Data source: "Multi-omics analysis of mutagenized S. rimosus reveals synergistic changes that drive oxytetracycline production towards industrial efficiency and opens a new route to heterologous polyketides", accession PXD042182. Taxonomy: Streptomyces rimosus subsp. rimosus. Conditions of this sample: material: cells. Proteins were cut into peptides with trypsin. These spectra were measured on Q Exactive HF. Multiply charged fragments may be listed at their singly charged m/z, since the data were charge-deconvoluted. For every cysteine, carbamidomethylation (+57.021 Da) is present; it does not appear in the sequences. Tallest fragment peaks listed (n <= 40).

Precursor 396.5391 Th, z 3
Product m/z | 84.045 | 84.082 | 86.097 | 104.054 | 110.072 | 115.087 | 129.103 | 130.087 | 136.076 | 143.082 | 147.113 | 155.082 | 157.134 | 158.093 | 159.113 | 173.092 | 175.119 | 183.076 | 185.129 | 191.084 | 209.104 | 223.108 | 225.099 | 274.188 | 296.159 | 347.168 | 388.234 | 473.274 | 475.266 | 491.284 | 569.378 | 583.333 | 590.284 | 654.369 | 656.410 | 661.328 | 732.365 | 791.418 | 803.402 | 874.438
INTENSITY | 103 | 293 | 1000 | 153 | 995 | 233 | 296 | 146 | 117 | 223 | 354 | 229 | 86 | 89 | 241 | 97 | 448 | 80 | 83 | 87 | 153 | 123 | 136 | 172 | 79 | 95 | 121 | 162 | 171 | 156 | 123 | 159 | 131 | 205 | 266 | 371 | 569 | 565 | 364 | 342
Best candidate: EALAAAADKGDR
Confidence: 0.99
Formula: C48H82N16O19
Calculated mass: 1186.5942 Da
Precursor error: +1.1 ppm
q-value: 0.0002
Explained peaks: 86.097 L/I immonium, 732.365 y7, 175.119 y1, 661.328 y6, 803.402 y8, 874.438 y9, 84.082 K-NH3 immonium, 475.266 y4, 84.045 E-H2O immonium, 173.092 a2, 347.168 y3, 158.093 y1-NH3, 183.076 b2-H2O, 296.159 b3-H2O